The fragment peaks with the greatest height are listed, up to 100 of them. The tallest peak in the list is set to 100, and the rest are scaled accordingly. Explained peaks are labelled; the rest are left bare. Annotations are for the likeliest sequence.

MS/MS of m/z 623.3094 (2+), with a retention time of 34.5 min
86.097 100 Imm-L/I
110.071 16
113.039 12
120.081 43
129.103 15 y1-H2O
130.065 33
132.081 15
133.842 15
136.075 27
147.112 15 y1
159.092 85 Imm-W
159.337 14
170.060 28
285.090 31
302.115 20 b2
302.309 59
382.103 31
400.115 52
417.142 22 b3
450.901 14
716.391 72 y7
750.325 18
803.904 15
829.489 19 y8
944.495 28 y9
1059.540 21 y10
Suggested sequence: WDDIGGLENVK, probability 0.99
Modified residues: none; Elemental formula: C55H84N14O19; Calculated monoisotopic mass: 1244.6037 Da; Error: +0.4 ppm; Neutral mass: 1244.604 Da

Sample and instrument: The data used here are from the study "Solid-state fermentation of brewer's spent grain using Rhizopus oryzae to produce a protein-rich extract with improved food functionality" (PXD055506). Species in the dataset: Hordeum vulgare and Rhizopus arrhizus. Sample conditions: treatment: solid-state fermentation with Rhizopus oryzae; material: brewer's spent grain. The proteins underwent trypsin digestion. Precursors were fragmented using HCD; instrument: Q Exactive HF.